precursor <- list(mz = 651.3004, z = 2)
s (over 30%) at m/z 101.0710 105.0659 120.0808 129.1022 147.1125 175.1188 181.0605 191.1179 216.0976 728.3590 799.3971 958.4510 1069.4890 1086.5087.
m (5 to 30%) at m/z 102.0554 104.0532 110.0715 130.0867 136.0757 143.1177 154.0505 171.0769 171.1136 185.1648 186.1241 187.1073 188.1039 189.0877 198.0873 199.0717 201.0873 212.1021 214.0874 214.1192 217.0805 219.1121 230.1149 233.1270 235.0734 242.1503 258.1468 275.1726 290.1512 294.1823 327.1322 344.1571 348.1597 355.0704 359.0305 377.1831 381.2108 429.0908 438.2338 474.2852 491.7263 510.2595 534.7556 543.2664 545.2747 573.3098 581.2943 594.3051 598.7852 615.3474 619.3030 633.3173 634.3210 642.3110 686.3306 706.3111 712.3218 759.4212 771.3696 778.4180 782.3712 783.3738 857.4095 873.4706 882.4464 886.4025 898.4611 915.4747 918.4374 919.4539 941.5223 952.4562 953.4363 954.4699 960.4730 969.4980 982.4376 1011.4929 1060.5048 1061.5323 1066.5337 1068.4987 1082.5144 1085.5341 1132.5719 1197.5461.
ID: SQQTEFAESFK, near certain
Modifications: none; Calculated monoisotopic mass: 1300.5935 Da; Cleavages seen: 9 of 10; Protein match: Creatininase family protein (RL4147, Q1MBP7); Location: 191-201; Taxon: Rhizobium johnstonii; Observed mass: 1300.586 Da; Order taken from the database: S1-Q2
Matched peaks:
ion	m/z
imm Q	101.0710
imm E	102.0554
imm F	120.0808
y1-H2O+	129.1022
y1-NH3+	130.0867
y1+	147.1125
a2+	188.1039
b2-H2O+	198.0873
b2-NH3+	199.0717
b2+	216.0976
y2+	294.1823
b3-NH3+	327.1322
b3+	344.1571
y3+	381.2108
y4+	510.2595
y9-H2O++	534.7556
y5+	581.2943
y10-H2O++	598.7852
y6+	728.3590
y7+	857.4095
y8+	958.4510
y9-H2O+	1068.4987
y9-NH3+	1069.4890
y9+	1086.5087
y10-NH3+	1197.5461

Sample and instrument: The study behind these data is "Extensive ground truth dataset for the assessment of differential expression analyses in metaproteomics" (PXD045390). Protein cleavage by trypsin. MS2 spectra: HCD, acquired on Orbitrap Exploris 480.